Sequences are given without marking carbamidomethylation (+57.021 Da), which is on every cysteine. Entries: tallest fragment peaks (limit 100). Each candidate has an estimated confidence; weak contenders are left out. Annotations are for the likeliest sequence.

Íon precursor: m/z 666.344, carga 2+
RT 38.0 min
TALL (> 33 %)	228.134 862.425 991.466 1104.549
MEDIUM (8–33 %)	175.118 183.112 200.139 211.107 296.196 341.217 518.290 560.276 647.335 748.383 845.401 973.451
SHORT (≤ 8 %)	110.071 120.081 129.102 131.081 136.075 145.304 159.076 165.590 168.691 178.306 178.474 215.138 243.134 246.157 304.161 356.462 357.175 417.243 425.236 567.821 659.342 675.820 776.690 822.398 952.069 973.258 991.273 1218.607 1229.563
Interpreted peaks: 175.118 y1, 200.139 a2, 211.107 b2-NH3, 215.138 TI internal, 228.134 b2, 243.134 IE internal, 304.161 y2, 341.217 b3, 357.175 NIE internal, 417.243 y3, 518.290 y4, 647.335 y5, 748.383 y6, 845.401 y7-NH3, 862.425 y7, 973.451 y8-H2O, 991.466 y8, 1104.549 y9, 1218.607 y10
Best match: LNIENTETIER (confidence 0.99)
Modifications: none
Elemental formula: C55H94N16O22
Calculated mass: 1330.6729 Da
Cleavages seen: 10 of 10
Source protein: PiggyBac transposable element-derived protein domain-containing protein (GSPATT00012475001, A0D1N4)
Location: 53-63
Organism: Paramecium tetraurelia
Observed mass: 1330.673 Da
Cleavage: one end was not made by the enzyme
Residues the ladder does not order: none

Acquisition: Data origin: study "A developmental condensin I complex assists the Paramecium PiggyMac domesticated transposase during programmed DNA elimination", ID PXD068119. In terms of species, the sample is from Paramecium tetraurelia. Digested with trypsin. Acquisition was done on timsTOF Pro 2.